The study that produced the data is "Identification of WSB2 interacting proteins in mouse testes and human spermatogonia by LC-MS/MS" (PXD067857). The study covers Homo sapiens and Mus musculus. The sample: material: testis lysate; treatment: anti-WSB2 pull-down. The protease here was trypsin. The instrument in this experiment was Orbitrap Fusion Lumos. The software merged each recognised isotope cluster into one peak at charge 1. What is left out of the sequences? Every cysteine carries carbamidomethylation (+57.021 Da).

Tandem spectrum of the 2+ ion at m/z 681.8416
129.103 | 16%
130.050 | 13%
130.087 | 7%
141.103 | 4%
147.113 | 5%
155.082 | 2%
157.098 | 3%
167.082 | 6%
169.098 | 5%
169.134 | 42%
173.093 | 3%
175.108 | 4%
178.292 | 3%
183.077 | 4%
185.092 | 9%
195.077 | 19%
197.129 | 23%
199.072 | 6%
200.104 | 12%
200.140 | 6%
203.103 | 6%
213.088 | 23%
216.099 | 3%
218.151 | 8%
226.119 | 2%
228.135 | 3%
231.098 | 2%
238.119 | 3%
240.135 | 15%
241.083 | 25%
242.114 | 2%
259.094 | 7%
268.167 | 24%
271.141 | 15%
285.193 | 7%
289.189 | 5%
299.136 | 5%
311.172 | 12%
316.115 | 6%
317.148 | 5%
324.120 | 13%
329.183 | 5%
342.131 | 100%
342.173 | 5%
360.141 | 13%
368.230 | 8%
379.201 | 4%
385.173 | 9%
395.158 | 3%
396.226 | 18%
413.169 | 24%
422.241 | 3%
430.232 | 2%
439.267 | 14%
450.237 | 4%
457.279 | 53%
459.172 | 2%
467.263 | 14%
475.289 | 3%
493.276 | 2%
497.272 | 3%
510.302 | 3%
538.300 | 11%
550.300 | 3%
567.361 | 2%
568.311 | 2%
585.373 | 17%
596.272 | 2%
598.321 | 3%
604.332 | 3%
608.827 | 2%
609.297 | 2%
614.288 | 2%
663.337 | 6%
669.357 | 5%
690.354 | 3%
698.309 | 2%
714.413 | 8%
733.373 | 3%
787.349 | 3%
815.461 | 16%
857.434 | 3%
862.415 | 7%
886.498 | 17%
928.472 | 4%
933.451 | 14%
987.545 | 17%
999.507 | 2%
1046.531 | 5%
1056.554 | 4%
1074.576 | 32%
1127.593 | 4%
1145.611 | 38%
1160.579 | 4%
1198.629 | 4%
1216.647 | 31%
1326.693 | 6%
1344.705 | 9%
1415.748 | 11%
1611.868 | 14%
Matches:
#1 TTNLAEEEEKAK (confidence 90%)
Chemical formula: C56H95N15O24
Matched intensity: 17%
Observed mass: 1361.669 Da
Peak assignments:
  457.279 y4-18
  129.103 y1-18
  933.451 y8
  185.092 b2-18
  218.151 y2
  862.415 y7
  130.087 y1-17
  200.140 y2-18
  203.103 b2
  1046.531 y9
  299.136 b3-18
  147.113 y1
  317.148 b3
  1160.579 y10
  175.108 a2
  604.332 y5
  733.373 y6
  475.289 y4
  430.232 b4